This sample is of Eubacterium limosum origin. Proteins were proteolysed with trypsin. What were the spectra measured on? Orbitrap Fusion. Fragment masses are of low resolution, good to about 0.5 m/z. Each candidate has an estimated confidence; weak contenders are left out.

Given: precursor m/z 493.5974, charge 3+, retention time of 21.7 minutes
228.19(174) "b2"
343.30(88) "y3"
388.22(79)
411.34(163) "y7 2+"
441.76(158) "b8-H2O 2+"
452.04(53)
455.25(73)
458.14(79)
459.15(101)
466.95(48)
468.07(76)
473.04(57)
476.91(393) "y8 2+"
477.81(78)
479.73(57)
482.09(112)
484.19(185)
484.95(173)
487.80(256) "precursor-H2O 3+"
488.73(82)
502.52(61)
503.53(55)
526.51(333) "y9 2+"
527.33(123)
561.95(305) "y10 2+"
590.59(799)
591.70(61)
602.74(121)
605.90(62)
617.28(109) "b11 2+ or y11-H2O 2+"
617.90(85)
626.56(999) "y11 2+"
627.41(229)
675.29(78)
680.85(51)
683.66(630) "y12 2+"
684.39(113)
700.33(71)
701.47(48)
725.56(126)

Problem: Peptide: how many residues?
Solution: 13 amino acid residues.

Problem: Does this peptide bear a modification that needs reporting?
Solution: No.

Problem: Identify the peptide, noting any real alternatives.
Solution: INEAVMNQHVPVK (confident)